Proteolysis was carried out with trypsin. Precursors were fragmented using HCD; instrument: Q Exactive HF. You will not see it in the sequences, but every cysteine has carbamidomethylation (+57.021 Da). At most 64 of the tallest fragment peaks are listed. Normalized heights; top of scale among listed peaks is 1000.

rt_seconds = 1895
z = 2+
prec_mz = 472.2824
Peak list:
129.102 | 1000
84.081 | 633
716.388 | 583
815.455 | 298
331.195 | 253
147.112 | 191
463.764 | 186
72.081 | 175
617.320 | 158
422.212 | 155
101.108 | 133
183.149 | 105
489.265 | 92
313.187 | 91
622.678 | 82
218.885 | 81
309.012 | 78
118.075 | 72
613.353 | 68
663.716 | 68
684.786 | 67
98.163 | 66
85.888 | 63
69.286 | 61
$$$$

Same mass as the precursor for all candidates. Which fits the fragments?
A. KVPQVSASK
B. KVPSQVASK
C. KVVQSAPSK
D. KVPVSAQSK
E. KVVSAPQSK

C
Matched b and y ion counts: 3 for A, 3 for B, 6 for C, 3 for D and 4 for E.

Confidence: firm
Assignments:
72.081,imm V
84.081,imm K-NH3
101.108,a1
129.102,y1-H2O
147.112,y1
313.187,y3-H2O
331.195,y3
463.764,precursor-NH3 2+
489.265,y5
617.320,y6
716.388,y7
815.455,y8